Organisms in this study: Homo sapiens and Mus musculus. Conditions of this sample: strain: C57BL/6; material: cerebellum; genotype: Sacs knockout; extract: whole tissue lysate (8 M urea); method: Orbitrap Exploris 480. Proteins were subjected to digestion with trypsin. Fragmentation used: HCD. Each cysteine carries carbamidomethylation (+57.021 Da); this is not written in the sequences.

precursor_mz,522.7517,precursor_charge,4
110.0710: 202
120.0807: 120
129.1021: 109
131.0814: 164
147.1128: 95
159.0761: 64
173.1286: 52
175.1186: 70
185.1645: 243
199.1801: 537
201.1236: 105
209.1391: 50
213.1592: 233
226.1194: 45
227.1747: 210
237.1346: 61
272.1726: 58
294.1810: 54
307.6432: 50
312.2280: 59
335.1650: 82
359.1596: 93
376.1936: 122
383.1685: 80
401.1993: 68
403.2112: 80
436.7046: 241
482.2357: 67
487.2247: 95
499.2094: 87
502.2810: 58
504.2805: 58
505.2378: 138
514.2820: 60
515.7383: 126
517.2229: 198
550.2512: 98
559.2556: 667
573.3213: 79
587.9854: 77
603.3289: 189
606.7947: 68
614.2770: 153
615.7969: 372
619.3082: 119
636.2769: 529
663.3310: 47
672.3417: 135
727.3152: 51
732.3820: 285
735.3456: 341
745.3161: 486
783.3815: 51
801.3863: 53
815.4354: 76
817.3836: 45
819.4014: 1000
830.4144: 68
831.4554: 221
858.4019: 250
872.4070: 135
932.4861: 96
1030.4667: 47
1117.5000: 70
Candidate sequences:
1. SADKDPMLLSGTHVMEGSGR | 0.99
Modifications: none; Molecular formula: C85H142N26O31S2; Calculated mass: 2086.9776 Da; Precursor mass error: +0.1 ppm; Explained intensity: 54%; Backbone bonds with an ion: 14 of 19; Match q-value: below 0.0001; Residues the ladder does not order: S1-A2, D3-D5, G17-G19
Fragment ions: y1 at 175.1186 | y4 at 376.1936 | y5 at 505.2378 | y6 at 636.2769 | y7 at 735.3456 | y8 at 872.4070 | y8(2+) at 436.7046 | y9(2+) at 487.2247 | y10 at 1030.4667 | y10(2+) at 515.7383 | y11 at 1117.5000 | y11(2+) at 559.2556 | y12(2+) at 615.7969 | y13(2+) at 672.3417 | b2 at 159.0761 | b5 at 517.2229 | b6 at 614.2770 | b6(2+) at 307.6432 | b7 at 745.3161 | b8 at 858.4019 | y11-18(2+) at 550.2512 | y12-18(2+) at 606.7947 | y13-18(2+) at 663.3310 | b5-18 at 499.2094 | b7-18 at 727.3152 | b15-18(2+) at 783.3815 | a2 at 131.0814 | int LS-28 at 173.1286 | int LS at 201.1236 | int HV-28 at 209.1391 | int HV at 237.1346 | int SGTH at 383.1685 | immonium H at 110.0710
Probably mixed in: LLSETVMPR [z=2] - b2 at 227.1747 | y2 at 272.1726 | y3 at 403.2112 | y4 at 502.2810 | y5 at 603.3289 | y7 at 819.4014 | y8 at 932.4861